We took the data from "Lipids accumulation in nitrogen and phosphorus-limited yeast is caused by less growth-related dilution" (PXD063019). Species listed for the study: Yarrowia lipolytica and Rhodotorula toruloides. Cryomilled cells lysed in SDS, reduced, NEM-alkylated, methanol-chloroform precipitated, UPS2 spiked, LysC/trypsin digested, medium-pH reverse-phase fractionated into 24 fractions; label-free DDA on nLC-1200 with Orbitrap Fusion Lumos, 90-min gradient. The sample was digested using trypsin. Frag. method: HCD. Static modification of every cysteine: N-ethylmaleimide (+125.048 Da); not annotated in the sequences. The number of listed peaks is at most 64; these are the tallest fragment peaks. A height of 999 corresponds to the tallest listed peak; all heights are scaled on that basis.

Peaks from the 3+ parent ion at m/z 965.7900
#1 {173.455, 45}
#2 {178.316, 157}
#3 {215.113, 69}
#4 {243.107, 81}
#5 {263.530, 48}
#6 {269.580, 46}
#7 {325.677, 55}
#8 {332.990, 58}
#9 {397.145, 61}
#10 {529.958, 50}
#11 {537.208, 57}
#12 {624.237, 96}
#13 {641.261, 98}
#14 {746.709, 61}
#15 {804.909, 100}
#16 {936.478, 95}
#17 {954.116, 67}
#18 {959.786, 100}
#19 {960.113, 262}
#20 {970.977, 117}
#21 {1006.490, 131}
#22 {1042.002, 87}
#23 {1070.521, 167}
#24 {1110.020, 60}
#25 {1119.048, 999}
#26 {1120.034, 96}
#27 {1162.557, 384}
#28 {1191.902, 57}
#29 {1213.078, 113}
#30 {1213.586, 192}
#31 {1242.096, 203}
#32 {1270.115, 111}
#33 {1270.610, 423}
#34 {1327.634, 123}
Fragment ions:
936.478,y9
804.909,y16++
970.977,y20++
1006.490,y21++
1042.002,y22++
1070.521,y23++
1119.048,y24++
1162.557,y25++
1213.078,y26++
1270.115,y28++
243.107,b4
397.145,b6-NH3
641.261,b9-H2O
215.113,a4
959.786,parent-H2O+++
960.113,parent-NH3+++
1213.586,y26++ iso1
Rank 1: GGGANGGTSPGAASSSAGPSTSSRPPQPSAPSR
Conf.: strong
Lower-ranked matches: none close
Species: Rhodotorula toruloides
Residues the ladder does not order: G1-A4, S14-A17, G18-R24, P25-R33